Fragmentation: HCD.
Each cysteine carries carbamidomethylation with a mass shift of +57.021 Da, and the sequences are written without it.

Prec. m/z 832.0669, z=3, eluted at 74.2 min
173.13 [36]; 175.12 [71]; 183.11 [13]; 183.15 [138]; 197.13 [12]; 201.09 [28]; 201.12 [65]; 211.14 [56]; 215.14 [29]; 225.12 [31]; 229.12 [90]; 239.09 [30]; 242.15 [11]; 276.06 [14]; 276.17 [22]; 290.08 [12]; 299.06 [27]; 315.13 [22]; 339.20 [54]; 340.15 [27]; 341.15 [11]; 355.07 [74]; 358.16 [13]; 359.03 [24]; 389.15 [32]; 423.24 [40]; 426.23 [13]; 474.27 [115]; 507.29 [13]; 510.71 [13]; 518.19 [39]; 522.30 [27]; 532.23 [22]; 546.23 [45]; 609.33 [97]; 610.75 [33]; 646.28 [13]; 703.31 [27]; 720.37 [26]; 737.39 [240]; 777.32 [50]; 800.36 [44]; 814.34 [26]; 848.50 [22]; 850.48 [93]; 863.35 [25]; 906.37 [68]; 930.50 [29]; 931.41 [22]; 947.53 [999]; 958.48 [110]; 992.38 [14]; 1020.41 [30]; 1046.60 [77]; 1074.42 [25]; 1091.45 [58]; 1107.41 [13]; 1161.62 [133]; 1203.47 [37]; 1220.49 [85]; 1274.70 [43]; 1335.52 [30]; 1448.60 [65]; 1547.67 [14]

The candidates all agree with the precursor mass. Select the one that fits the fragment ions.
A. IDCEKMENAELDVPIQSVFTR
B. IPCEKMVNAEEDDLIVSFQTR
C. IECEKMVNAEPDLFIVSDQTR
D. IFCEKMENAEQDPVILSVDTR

Answer: A, IDCEKMENAELDVPIQSVFTR. The number of matched b and y ions is 26 for A, 5 for B, 2 for C and 2 for D.

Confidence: confident, 99%
Peak annotations: y8 (947.53) | y6 (737.39) | int(PI-CO) (183.15) | y10 (1161.62) | y8 2+ (474.27) | y5 (609.33) | y7 (850.48) | b2 (229.12) | b10 (1220.49) | y9 (1046.60) | y1 (175.12) | b7 (906.37) | b12 (1448.60) | a2 (201.12) | b9 (1091.45) | int(PI) (211.14) | int(PIQ) (339.20) | b6 (777.32) | b9 2+ (546.23) | y11 (1274.70) | y3 (423.24) | b4 (518.19) | b10-NH3 (1203.47) | b10 2+ (610.75) | b3 (389.15) | b8 (1020.41) | y8-NH3 (930.50) | int(AE) (201.09) | y4 (522.30) | int(ELD-H2O) (340.15) | y6-NH3 (720.37) | b9-NH3 (1074.42) | b5-NH3 2+ (315.13) | y2 (276.17) | int(DC) (276.06) | b13 (1547.67) | int(ELD) (358.16) | b5 (646.28) | b8 2+ (510.71) | int(PIQS) (426.23) | int(CE) (290.08) | int(VP) (197.13) | int(IQ) (242.15)